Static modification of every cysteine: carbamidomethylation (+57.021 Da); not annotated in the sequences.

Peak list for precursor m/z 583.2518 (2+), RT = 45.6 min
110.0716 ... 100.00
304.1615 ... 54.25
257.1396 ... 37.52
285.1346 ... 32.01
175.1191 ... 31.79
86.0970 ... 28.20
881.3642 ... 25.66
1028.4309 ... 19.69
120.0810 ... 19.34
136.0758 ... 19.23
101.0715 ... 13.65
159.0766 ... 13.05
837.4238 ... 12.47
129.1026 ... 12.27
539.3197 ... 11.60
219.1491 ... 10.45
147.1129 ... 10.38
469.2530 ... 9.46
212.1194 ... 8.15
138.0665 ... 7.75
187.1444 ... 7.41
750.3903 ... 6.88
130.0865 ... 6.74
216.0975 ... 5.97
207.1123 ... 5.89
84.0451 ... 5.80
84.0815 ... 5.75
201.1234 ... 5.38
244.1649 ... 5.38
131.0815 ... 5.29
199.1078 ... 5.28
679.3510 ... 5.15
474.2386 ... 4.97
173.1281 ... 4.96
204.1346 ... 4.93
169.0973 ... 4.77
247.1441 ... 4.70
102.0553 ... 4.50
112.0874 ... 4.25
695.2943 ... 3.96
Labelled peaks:
175.1191 y1
304.1615 y2
695.2943 y5
881.3642 y7
1028.4309 y8
285.1346 b2
257.1396 a2
84.0451 immonium E-H2O
102.0553 immonium E
110.0716 immonium H
112.0874 immonium R-NH3
120.0810 immonium F
Candidates, best first:
  HFGEEFDER (very high)
Modifications: none
Molecular formula: C51H68N14O18
Calculated monoisotopic mass: 1164.4836 Da
Error: +4.7 ppm
Share of listed intensity explained: 58%
Bonds covered: 5 of 8
Protein match: UDP-N-acetylglucosamine transferase subunit ALG14 (algn-14, U4PE03)
Species: Caenorhabditis elegans
Observed mass: 1164.489 Da
Order not fixed by the main ion series: G3-E4, E5-D7

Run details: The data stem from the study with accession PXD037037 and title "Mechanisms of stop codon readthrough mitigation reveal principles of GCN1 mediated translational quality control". Species in the dataset: Caenorhabditis elegans and Homo sapiens. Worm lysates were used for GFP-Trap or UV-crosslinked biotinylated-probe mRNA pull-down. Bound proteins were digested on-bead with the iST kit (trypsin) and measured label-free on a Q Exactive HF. The proteins were cleaved with trypsin. The measurements used Q Exactive HF as the mass spectrometer and HCD for fragmentation.